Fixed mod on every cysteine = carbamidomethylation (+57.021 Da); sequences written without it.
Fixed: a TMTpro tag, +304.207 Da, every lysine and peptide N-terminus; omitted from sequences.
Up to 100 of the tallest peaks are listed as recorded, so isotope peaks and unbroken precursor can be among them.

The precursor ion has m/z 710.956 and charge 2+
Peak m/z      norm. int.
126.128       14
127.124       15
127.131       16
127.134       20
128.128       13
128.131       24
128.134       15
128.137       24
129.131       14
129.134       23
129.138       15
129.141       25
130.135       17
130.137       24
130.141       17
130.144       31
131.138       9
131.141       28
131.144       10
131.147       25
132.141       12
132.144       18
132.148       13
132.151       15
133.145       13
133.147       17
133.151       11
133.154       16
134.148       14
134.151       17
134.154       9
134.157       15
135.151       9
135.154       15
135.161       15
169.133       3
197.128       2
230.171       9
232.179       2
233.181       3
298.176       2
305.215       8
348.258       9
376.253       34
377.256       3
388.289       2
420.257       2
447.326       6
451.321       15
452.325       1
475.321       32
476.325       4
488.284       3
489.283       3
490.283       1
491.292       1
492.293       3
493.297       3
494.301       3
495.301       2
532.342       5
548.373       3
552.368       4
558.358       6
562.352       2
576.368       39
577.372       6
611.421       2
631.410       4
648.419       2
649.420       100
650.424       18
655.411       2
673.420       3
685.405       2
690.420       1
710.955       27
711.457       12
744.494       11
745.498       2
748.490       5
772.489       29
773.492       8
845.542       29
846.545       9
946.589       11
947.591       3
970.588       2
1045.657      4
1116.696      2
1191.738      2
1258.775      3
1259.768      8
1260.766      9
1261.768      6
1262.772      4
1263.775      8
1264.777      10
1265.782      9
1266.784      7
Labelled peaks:
- 126.128: tag reporter
- 127.124: tag reporter
- 127.131: tag reporter
- 127.134: tag reporter
- 128.128: tag reporter
- 128.131: tag reporter
- 128.134: tag reporter
- 128.137: tag reporter
- 129.131: tag reporter
- 129.134: tag reporter
- 129.138: tag reporter
- 129.141: tag reporter
- 130.135: tag reporter
- 130.137: tag reporter
- 130.141: tag reporter
- 130.144: tag reporter
- 131.138: tag reporter
- 131.141: tag reporter
- 131.144: tag reporter
- 131.147: tag reporter
- 132.141: tag reporter
- 132.144: tag reporter
- 132.148: tag reporter
- 132.151: tag reporter
- 133.145: tag reporter
- 133.147: tag reporter
- 133.151: tag reporter
- 133.154: tag reporter
- 134.148: tag reporter
- 134.151: tag reporter
- 134.154: tag reporter
- 134.157: tag reporter
- 135.151: tag reporter
- 135.154: tag reporter
- 135.161: tag reporter
- 169.133: int(PV-CO)
- 197.128: int(PV)
- 298.176: int(VTP)
- 305.215: intact tag
- 348.258: a1
- 376.253: b1
- 377.256: b1 M+1
- 447.326: a2
- 451.321: y1
- 452.325: y1 M+1
- 475.321: b2
- 476.325: b2 M+1
- 548.373: a3
- 552.368: y2
- 558.358: b3-H2O
- 576.368: b3
- 577.372: b3 M+1
- 631.410: y3-H2O
- 649.420: y3
- 650.424: y3 M+1
- 655.411: b4-H2O
- 673.420: b4
- 710.955: precursor(2+)
- 711.457: precursor(2+) M+1
- 744.494: a5
- 745.498: a5 M+1
- 748.490: y4
- 772.489: b5
- 773.492: b5 M+1
- 845.542: y5
- 846.545: y5 M+1
- 946.589: y6
- 947.591: y6 M+1
- 970.588: b7
- 1045.657: y7
Match: AVTPVPTK
P(correct): 0.99
Elemental formula: C53[13C]14H115N11[15N]4O17; Calculated monoisotopic mass: 1419.8946 Da; Backbone bonds with an ion: 7 of 7; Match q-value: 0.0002; Organism: Homo sapiens; Order taken from the database: none

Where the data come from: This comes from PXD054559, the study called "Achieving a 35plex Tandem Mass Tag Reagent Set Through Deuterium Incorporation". The sample under study is from Homo sapiens. The sample: material: cells. Enzyme: trypsin. Ion dissociation was performed by HCD.